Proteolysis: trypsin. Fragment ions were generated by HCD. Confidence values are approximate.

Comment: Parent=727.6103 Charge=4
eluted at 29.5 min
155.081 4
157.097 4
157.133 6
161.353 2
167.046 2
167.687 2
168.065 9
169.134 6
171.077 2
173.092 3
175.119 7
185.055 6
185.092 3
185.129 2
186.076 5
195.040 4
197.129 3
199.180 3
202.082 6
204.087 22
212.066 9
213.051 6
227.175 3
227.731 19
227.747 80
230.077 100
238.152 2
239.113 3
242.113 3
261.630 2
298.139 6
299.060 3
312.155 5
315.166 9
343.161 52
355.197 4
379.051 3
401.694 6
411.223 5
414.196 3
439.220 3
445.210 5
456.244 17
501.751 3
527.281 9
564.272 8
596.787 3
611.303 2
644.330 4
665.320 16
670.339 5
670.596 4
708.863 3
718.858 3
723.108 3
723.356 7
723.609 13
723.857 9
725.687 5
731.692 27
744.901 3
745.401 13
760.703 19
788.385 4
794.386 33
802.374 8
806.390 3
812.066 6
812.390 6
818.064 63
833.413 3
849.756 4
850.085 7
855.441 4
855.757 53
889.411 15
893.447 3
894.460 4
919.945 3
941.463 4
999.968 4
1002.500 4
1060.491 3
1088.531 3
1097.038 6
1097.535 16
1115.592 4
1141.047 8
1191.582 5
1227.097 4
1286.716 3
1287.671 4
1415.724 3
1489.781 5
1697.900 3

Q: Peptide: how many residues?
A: The peptide has 27 residues.

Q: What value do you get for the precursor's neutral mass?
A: Computed: 2906.412 Da. Method: (m/z − 1.00728) × 4.

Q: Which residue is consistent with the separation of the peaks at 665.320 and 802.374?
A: Observed difference: 137.054. Matching residue: histidine (H). Residue mass: 137.059.

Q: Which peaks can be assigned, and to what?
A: 155.08 (int(AT-H2O)); 157.10 (int(SP-CO)); 157.13 (int(IA-CO)); 169.13 (int(PV-CO)); 173.09 (int(AT)); 175.12 (y1); 185.09 (int(SP)); 185.13 (int(IA)); 197.13 (int(PV)); 199.18 (int(II-CO)); 202.08 (a2); 212.07 (b2-H2O); 213.05 (b2-NH3); 227.18 (int(II)); 230.08 (b2); 239.11 (int(HT)); 312.16 (int(PVD)); 315.17 (a3); 343.16 (b3); 401.69 (y7 2+); 439.22 (b4-NH3); 445.21 (y8 2+); 456.24 (b4); 501.75 (y9 2+); 527.28 (b5); 564.27 (y5); 611.30 (b6-NH3); 644.33 (y12 2+); 665.32 (y6); 670.34 (y25 4+); 670.60 (y25 4+ 13C); 723.11 (parent-H2O 4+); 723.36 (parent-NH3 4+); 723.61 (parent-NH3 4+ 13C); 723.86 (parent-NH3 4+ 13C2); 731.69 (y20 3+); 760.70 (y21 3+); 794.39 (y22 3+); 802.37 (y7); 818.06 (y23 3+); 855.76 (y24 3+); 889.41 (y8); 893.45 (y25 3+); 894.46 (b9-NH3); 941.46 (y17 2+); 1002.50 (y9); 1088.53 (y20-NH3 2+); 1097.04 (y20 2+); 1115.59 (y10); 1287.67 (y12); 1415.72 (y13)

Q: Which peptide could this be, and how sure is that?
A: DNIIATSPVDSNHQQATLLSHTSSSQR
Certainty: 0.99
Alternative assignments: n/a